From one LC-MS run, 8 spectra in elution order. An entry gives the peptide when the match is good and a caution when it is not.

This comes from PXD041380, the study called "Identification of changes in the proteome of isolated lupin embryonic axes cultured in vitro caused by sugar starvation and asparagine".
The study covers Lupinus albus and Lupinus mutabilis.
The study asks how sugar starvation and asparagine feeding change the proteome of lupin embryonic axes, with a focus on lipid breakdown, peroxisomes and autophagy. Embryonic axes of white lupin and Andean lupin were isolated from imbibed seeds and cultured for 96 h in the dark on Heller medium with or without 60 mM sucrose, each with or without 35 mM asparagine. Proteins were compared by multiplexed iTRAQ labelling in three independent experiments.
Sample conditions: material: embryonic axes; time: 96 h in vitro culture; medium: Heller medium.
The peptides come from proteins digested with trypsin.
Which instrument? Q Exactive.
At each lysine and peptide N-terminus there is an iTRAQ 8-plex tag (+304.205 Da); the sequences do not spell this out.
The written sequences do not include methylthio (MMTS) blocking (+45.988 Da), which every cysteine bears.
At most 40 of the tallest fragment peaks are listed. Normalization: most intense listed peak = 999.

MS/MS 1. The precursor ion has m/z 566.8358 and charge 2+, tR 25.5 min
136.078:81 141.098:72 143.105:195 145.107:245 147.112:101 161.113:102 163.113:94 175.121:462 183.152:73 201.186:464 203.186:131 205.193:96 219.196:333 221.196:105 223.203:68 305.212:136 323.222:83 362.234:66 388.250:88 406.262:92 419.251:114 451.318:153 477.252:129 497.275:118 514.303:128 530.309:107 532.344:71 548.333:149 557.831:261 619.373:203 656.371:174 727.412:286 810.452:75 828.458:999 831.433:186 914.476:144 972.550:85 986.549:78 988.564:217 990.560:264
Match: TAAAPIER [favoured, 80%] or anything else [outside chance, 20%]
Measured neutral mass: 1131.657 Da
Matched peaks: 175.121 = y1 | 514.303 = y4 | 656.371 = y6 | 727.412 = y7 | 406.262 = b1 | 548.333 = b3 | 619.373 = b4 | 497.275 = y4-NH3 | 557.831 = p-H2O++ | 305.212 = cleaved tag

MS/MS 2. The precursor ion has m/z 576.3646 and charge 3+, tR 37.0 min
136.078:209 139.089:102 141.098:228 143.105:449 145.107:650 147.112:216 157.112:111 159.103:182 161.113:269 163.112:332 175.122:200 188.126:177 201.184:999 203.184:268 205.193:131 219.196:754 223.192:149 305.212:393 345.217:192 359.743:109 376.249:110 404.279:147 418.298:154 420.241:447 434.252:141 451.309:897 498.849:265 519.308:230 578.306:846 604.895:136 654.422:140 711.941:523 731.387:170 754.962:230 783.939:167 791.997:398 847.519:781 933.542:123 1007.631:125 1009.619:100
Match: DVPDLKK [uncertain, 50%] or anything else [uncertain, 50%]
Measured neutral mass: 1726.072 Da
Matched peaks: 498.849 = y3++ | 604.895 = y5++ | 654.422 = y6++ | 420.241 = b1 | 519.308 = b2 | 731.387 = b4 | 305.212 = cleaved tag

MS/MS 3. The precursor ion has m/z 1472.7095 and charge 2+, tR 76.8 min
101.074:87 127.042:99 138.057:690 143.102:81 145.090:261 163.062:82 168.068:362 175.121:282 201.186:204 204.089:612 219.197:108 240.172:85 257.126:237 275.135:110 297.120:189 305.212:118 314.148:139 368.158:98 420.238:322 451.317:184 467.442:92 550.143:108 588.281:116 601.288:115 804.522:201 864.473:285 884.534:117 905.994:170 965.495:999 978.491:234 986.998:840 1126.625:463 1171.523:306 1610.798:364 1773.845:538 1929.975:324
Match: unidentified
Measured neutral mass: 2943.404 Da

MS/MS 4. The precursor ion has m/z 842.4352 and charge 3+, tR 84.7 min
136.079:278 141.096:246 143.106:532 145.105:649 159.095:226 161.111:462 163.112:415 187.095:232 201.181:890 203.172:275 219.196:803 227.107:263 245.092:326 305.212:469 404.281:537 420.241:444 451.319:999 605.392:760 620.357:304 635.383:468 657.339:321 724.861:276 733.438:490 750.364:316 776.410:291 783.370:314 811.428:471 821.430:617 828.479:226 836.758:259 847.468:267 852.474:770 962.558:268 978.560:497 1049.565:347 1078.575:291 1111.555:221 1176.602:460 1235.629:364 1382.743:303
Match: DGAIDATLDHANGWM(+15.99)VSK [uncertain, 55%] or anything else [uncertain, 45%]
Measured neutral mass: 2524.284 Da
Matched peaks: 451.319 = y1 | 420.241 = b1 | 776.410 = b5 | 1176.602 = b9 | 657.339 = b10++ | 836.758 = p-NH3+++ | 159.095 = imm(W) | 305.212 = cleaved tag

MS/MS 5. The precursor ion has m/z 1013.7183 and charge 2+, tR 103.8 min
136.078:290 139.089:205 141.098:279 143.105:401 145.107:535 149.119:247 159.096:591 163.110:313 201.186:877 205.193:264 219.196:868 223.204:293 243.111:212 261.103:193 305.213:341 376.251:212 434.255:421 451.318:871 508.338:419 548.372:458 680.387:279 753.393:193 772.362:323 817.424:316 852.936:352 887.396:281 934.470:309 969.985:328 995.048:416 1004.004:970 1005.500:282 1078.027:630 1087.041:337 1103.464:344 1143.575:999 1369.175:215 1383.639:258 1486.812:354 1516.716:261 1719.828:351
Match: unassigned
Measured neutral mass: 2025.422 Da

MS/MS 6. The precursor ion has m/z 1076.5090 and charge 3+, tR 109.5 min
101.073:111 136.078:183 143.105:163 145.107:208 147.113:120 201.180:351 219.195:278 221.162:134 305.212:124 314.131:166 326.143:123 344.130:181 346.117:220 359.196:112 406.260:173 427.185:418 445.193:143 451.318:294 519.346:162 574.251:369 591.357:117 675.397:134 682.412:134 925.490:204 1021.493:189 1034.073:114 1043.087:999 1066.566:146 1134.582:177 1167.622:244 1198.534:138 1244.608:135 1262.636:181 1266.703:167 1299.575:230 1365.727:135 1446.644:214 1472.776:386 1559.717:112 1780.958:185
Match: unassigned
Measured neutral mass: 3226.505 Da

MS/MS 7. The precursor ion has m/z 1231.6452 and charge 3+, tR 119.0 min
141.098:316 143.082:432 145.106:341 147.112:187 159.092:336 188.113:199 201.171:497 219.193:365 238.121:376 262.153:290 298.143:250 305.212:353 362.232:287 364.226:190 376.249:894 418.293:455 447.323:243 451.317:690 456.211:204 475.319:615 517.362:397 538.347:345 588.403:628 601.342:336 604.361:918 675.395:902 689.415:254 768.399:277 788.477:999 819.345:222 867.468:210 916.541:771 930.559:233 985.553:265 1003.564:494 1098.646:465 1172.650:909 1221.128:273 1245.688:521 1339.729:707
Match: no reliable match
Measured neutral mass: 3691.914 Da

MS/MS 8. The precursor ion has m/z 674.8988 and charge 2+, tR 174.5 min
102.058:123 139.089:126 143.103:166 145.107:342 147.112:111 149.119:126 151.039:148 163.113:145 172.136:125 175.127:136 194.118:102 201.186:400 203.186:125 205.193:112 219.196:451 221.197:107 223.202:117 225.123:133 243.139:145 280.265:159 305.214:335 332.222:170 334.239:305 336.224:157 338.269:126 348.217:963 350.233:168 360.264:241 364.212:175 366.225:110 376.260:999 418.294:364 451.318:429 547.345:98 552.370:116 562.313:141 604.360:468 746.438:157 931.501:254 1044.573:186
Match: unassigned
Measured neutral mass: 1347.783 Da